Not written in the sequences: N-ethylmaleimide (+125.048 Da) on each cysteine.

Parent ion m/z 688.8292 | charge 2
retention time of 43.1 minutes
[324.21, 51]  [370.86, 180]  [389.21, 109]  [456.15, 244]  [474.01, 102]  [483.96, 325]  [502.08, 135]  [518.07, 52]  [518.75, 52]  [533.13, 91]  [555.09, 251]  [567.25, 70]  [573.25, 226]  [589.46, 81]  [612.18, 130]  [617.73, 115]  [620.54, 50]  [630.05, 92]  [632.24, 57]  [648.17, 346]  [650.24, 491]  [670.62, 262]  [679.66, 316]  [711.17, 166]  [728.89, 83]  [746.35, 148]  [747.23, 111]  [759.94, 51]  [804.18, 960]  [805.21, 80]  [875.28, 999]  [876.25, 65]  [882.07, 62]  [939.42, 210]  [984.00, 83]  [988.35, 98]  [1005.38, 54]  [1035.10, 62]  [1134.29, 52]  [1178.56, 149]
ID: EGSDIAGVDDLTGK
ID confidence: 90%
Modifications: none; Formula: C56H93N15O25; Cleavages seen: 6 of 13; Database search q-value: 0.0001; Residues the ladder does not order: E1-D4, D10-K14
Annotated peaks:
* 370.86 = b4-H2O
* 474.01 = a5
* 483.96 = b5-H2O
* 502.08 = b5
* 533.13 = y5
* 555.09 = b6-H2O
* 573.25 = b6
* 612.18 = b7-H2O
* 630.05 = b7
* 648.17 = y6
* 679.66 = parent-H2O++
* 711.17 = b8-H2O
* 747.23 = y7
* 804.18 = y8
* 805.21 = y8 M+1
* 875.28 = y9
* 876.25 = y9 M+1
* 988.35 = y10

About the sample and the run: Digestion of the proteins employed trypsin. MS/MS on Orbitrap Fusion Lumos, fragmentation by CID. Fragments were measured at unit resolution, so match them within 0.5 m/z.